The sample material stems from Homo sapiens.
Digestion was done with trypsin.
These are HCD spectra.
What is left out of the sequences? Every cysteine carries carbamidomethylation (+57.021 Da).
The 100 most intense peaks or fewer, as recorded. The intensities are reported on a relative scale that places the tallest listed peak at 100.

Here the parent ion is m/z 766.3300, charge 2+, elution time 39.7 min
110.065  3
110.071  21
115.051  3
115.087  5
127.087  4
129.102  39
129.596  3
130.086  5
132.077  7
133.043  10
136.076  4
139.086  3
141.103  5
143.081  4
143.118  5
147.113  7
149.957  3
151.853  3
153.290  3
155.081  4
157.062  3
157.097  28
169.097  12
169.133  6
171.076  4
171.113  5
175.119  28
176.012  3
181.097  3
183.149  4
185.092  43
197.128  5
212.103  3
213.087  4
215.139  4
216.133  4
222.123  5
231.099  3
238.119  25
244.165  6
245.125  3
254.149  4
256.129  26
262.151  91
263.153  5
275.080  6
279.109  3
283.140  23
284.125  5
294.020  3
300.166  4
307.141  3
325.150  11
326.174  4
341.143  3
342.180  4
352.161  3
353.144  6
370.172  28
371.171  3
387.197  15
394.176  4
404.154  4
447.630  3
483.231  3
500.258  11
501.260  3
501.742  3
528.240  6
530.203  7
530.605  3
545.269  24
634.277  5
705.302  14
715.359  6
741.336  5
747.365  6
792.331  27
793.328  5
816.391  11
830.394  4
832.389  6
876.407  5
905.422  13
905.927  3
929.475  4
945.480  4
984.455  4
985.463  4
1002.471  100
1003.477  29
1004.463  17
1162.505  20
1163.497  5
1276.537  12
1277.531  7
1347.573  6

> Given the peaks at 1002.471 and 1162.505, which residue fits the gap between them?
The separation is 160.034, consistent with cysteine (C) with carbamidomethylation at residue mass 160.031.

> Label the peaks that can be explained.
175.119: y1; 262.151: y2; 545.269: y5; 705.302: y6; 792.331: y7; 905.422: y8; 1002.471: y9; 501.742: y9 2+; 1162.505: y10; 1276.537: y11; 1347.573: y12; 185.092: b2; 256.129: b3; 370.172: b4; 530.203: b5; 245.125: y2-NH3; 528.240: y5-NH3; 984.455: y9-H2O; 238.119: b3-H2O; 352.161: b4-H2O; 353.144: b4-NH3; 157.097: a2; 342.180: a4; 141.103: int PA-CO; 169.097: int PA; 275.080: int NC; 283.140: int PAN; 284.125: int PAN[+0.9840]; 133.043: imm C(cam); 263.153: y2 13C; 793.328: y7 13C; 985.463: y9-H2O 13C; 1003.477: y9 13C; 1277.531: y11 13C

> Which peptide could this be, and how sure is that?
SPANCPLSCPAN[+0.9840]SR
Reliability: 90%
Runners-up: n/a